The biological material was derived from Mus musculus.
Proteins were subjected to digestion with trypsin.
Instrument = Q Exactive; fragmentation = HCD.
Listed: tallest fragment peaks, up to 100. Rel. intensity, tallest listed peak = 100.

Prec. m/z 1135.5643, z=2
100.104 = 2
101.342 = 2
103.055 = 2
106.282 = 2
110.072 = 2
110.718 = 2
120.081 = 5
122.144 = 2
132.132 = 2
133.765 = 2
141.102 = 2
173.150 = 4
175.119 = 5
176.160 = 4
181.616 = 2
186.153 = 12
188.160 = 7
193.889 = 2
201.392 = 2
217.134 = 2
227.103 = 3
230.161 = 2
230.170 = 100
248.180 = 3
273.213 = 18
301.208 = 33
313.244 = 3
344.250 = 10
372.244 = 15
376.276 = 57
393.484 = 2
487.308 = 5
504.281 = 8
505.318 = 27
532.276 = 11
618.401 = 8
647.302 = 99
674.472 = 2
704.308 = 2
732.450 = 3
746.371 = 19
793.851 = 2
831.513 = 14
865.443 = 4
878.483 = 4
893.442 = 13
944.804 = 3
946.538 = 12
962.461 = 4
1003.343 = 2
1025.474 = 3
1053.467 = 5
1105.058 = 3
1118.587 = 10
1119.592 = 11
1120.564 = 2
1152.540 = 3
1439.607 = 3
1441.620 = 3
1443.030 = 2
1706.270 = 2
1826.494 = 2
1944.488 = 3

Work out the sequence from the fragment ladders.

The precursor appears at m/z 1135.5643 with charge 2+; its neutral mass is 2269.114 Da.

y ladder (C-terminus first), start = water + proton (19.018):
y1 376.276: +357.258 = K(+229.16)
y2 505.318: +129.042 = E
y3 618.401: +113.083 = L/I
y4 732.450: +114.049 = N
y5 831.513: +99.063 = V
y6 946.538: +115.025 = D
y8 1118.587: +172.049 = a gap, perhaps D + G
From the final y ion to the full peptide (MH+): 1151.53 = residues left unassigned

b ions, from the N-terminus, starting at a proton (1.007):
b1 301.208: +300.201 = A with the terminal +229.16
b2 372.244: +71.036 = A
b3 532.276: +160.032 = C(+57.02)
b4 647.302: +115.026 = D
b5 746.371: +99.069 = V
b6 893.442: +147.071 = F
b7 1053.467: +160.025 = C(+57.02)
b8 1152.540: +99.073 = V
b(n) 1439.607: +287.067 = residues left unassigned

So far the sequence reads [+229.1629]-AAC[+57.0215]DVFC[+57.0215]V{172.049}DVNLEK[+229.1629], with masses in place of the unread parts. Any L could be I.

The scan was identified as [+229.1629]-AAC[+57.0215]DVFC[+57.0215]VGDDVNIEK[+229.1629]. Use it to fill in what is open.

172.049: GD, 172.048 by calculation
Peptide mass: 2269.112 Da (calculated).

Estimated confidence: 0.99
Ions assigned: Imm-F 120.081, intact tag 230.170, a1 273.213, b1 301.208, a2 344.250, b2 372.244, y1 376.276, y2-H2O 487.308, a3 504.281, y2 505.318, b3 532.276, y3 618.401, b4 647.302, y4 732.450, b5 746.371, y5 831.513, a6 865.443, b6 893.442, y6 946.538, a7 1025.474, b7 1053.467, y8 1118.587, y8 M+1 1119.592, b8 1152.540, b11 1439.607